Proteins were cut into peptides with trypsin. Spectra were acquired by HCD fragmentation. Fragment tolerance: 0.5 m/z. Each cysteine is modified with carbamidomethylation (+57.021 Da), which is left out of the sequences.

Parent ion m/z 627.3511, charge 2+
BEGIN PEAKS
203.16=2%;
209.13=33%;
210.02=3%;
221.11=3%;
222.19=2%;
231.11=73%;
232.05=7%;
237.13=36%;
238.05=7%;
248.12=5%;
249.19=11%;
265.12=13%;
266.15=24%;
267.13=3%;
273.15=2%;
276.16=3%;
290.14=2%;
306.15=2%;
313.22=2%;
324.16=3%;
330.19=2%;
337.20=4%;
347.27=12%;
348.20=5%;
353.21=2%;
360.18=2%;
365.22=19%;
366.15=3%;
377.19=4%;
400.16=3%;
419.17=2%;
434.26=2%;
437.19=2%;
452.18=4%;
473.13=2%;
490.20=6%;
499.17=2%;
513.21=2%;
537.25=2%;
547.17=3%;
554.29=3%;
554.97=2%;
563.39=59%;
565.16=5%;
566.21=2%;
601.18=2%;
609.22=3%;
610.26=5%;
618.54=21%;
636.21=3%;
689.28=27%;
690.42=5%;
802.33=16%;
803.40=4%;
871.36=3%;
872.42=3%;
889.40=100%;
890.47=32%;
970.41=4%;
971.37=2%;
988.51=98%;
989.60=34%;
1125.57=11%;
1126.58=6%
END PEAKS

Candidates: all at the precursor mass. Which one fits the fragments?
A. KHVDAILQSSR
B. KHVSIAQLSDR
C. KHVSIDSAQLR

B: KHVSIAQLSDR. Ion types: b and y; matched: 7 for A, 15 for B and 10 for C.

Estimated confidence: confident, 99%
Identified fragments: y(8) (889.40) | y(9) (988.51) | y(10) 2+ (563.39) | y(9) M+1 (989.60) | y(8) M+1 (890.47) | y(6) (689.28) | b(2) (266.15) | precursor-H2O 2+ (618.54) | b(3) (365.22) | y(7) (802.33) | b(3)-H2O (347.27) | y(10) (1125.57) | b(2)-NH3 (249.19) | y(4) (490.20) | y(10) M+1 (1126.58) | y(6) M+1 (690.42) | b(2)-H2O (248.12) | b(5) (565.16) | y(3) (377.19) | b(4) (452.18) | y(9)-H2O (970.41) | a(3) (337.20) | y(7) M+1 (803.40) | y(8)-NH3 (872.42) | b(3) M+1 (366.15) | y(8)-H2O (871.36) | b(6) (636.21) | y(2)-NH3 (273.15) | y(2) (290.14) | b(4)-H2O (434.26) | y(5)-NH3 (601.18) | y(9)-H2O M+1 (971.37) | b(5) M+1 (566.21) | y(4)-NH3 (473.13) | y(3)-NH3 (360.18)